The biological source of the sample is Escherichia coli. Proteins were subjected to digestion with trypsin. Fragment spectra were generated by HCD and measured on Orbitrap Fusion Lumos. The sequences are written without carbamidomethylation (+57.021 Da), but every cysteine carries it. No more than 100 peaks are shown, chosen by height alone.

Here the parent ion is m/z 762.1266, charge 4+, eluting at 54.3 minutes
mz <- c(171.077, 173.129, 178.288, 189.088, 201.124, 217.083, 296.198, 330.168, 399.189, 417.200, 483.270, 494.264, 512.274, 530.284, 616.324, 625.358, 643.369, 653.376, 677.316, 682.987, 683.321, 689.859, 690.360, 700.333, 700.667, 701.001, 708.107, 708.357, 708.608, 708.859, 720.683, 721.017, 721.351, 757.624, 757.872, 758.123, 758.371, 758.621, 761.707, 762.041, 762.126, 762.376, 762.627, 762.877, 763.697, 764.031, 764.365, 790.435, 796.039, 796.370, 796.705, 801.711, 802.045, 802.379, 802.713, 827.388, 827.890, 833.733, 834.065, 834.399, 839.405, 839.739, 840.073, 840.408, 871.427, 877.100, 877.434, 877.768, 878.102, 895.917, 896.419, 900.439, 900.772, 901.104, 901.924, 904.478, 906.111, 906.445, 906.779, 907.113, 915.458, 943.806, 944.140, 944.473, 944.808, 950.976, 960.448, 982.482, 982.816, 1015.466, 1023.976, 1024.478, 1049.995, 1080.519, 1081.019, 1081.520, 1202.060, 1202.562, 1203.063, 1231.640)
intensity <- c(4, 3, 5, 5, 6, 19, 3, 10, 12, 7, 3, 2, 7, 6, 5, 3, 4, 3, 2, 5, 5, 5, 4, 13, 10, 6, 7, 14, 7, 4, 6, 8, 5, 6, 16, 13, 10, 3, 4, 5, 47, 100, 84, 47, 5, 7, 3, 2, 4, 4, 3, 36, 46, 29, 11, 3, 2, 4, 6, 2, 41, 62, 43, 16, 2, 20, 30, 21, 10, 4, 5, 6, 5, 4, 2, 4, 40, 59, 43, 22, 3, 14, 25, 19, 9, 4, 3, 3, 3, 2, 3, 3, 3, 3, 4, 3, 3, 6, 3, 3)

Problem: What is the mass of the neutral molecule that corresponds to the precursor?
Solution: 3044.477 Da, i.e. (m/z − 1.00728) × 4.

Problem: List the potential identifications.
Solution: TDLSLLNELQQHCDFPMVNHAVHQAK
ID confidence: 99%

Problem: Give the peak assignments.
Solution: 189.09 = a2, 201.12 = y2-NH3, 217.08 = b2, 330.17 = b3, 399.19 = b4-H2O, 417.20 = b4, 483.27 = y4, 512.27 = b5-H2O, 530.28 = b5, 616.32 = y11²⁺, 625.36 = b6-H2O, 643.37 = b6, 653.38 = y6, 682.99 = y17³⁺, 683.32 = y17³⁺ M+1, 689.86 = y12²⁺, 690.36 = y12²⁺ M+1, 708.11 = y24⁴⁺, 708.36 = y24⁴⁺ M+1, 708.61 = y24⁴⁺ M+2, 708.86 = y24⁴⁺ M+3, 720.68 = y18³⁺, 721.02 = y18³⁺ M+1, 721.35 = y18³⁺ M+2, 757.62 = precursor-H2O⁴⁺, 757.87 = precursor-NH3⁴⁺, 758.12 = precursor-NH3⁴⁺ M+1, 758.37 = precursor-NH3⁴⁺ M+2, 758.62 = precursor-NH3⁴⁺ M+3, 762.13 = precursor⁴⁺, 762.38 = precursor⁴⁺ M+1, 762.63 = precursor⁴⁺ M+2, 762.88 = precursor⁴⁺ M+3, 790.44 = y7, 801.71 = y20³⁺, 802.05 = y20³⁺ M+1, 802.38 = y20³⁺ M+2, 802.71 = y20³⁺ M+3, 827.39 = y14²⁺, 827.89 = y14²⁺ M+1, 839.41 = y21³⁺, 839.74 = y21³⁺ M+1, 840.07 = y21³⁺ M+2, 840.41 = y21³⁺ M+3, 877.10 = y22³⁺, 877.43 = y22³⁺ M+1, 877.77 = y22³⁺ M+2, 878.10 = y22³⁺ M+3, 895.92 = y15²⁺, 896.42 = y15²⁺ M+1, 904.48 = y8, 906.11 = y23³⁺, 906.45 = y23³⁺ M+1, 906.78 = y23³⁺ M+2, 907.11 = y23³⁺ M+3, 943.81 = y24³⁺, 944.14 = y24³⁺ M+1, 944.47 = y24³⁺ M+2, 944.81 = y24³⁺ M+3, 1015.47 = y17-NH3²⁺, 1023.98 = y17²⁺, 1024.48 = y17²⁺ M+1, 1080.52 = y18²⁺, 1081.02 = y18²⁺ M+1, 1081.52 = y18²⁺ M+2, 1202.06 = y20²⁺, 1202.56 = y20²⁺ M+1, 1203.06 = y20²⁺ M+2, 1231.64 = y11